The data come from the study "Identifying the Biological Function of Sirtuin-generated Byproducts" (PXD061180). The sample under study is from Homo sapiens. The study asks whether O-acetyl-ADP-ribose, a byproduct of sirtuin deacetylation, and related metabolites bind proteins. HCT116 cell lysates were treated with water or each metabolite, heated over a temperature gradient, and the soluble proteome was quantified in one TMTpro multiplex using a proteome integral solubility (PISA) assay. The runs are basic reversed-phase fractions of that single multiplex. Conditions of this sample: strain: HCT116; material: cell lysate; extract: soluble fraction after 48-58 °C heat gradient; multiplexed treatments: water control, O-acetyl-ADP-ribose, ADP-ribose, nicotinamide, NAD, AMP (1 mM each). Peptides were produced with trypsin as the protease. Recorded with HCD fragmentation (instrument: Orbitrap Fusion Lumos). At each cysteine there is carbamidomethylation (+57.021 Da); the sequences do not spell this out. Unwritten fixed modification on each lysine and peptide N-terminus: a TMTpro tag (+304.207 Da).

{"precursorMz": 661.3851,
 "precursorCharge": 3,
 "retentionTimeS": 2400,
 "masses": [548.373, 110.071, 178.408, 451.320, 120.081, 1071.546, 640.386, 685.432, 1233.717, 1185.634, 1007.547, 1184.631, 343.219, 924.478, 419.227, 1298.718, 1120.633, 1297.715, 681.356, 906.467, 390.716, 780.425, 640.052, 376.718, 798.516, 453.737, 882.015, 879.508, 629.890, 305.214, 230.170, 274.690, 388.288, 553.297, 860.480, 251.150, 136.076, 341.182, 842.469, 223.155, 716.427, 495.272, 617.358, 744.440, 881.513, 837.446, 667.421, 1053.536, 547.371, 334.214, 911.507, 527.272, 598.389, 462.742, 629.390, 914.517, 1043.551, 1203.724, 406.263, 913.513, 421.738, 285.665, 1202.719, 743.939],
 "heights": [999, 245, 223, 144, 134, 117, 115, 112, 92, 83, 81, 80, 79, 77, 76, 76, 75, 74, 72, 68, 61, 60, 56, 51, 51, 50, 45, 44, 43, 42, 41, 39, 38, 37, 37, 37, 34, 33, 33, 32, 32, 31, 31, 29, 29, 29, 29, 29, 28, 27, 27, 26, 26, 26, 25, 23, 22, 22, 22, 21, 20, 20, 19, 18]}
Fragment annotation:
* 451.320 = y(1) +K
* 548.373 = y(2) +P
* 274.690 = y(2)++
* 685.432 = y(3) +H
* 343.219 = y(3)++
* 798.516 = y(4) +L
* 1202.719 = y(8)
* 406.263 = b(1) +T
* 553.297 = b(2) +M(+15.99)
* 681.356 = b(3) +Q
* 780.425 = b(4) +V
* 837.446 = b(5) +G
* 924.478 = b(6) +S
* 1071.546 = b(7) +F
* 1184.631 = b(8) +I
* 1297.715 = b(9) +L
* 667.421 = y(3)-H2O
* 617.358 = b(3)-CH4SO
* 716.427 = b(4)-CH4SO
* 860.480 = b(6)-CH4SO
* 906.467 = b(6)-H2O
* 1007.547 = b(7)-CH4SO
* 1053.536 = b(7)-H2O
* 1120.633 = b(8)-CH4SO
* 1233.717 = b(9)-CH4SO
* 1043.551 = a(7)
* 640.052 = precursor-CH4SO+++
* 223.155 = int. LH-CO
* 251.150 = int. LH
* 110.071 = imm H
* 120.081 = imm F
* 305.214 = cleaved tag
* 640.386 = precursor-CH4SO+++ 13C
* 1185.634 = b(8) 13C
* 1203.724 = y(8) 13C
* 1298.718 = b(9) 13C
Proposed peptides:
* TM(+15.99)QVGSFILHPK - confident
Modified residues: oxidation on M2 | Calculated mass: 1981.1316 Da | Error: +0.9 ppm | Explained intensity: 74% | From protein: Integrin alpha-3 (ITGA3, P26006) | Position in protein: 253-264 | Protein's organism: Homo sapiens | Measured neutral mass: 1981.133 Da